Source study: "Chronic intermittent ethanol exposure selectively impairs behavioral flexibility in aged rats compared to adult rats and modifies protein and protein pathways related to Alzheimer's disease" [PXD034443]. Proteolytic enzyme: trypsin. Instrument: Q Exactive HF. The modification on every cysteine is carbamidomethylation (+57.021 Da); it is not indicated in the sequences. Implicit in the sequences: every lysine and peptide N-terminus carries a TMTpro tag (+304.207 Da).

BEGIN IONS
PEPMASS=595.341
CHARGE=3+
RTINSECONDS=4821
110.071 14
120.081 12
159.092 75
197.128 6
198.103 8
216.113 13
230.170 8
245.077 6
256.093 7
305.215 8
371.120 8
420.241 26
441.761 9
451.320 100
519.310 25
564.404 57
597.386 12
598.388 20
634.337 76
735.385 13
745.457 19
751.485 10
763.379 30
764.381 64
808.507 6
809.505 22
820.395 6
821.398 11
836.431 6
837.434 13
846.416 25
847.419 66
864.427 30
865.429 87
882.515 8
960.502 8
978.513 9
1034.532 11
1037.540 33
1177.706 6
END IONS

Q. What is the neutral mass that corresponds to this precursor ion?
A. From (m/z − 1.00728) × 3 we get 1783.001 Da.

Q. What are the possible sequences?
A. DVDETIGWIK (0.99)

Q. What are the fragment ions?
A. 451.320: y1 | 564.404: y2 | 420.241: b1 | 519.310: b2 | 634.337: b3 | 763.379: b4 | 864.427: b5 | 1034.532: b7 | 846.416: b5-H2O | 735.385: a4 | 836.431: a5 | 245.077: DE internal | 159.092: Imm-W | 305.215: cleaved tag

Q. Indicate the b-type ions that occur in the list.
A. b1, b2, b3, b4, b5 and b7.

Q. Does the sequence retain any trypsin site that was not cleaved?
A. Zero missed sites.

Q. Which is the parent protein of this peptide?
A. Spectrin alpha chain, non-erythrocytic 1 (Sptan1, P16086), residues 263 to 272; it is shared, with other genes numbering 2.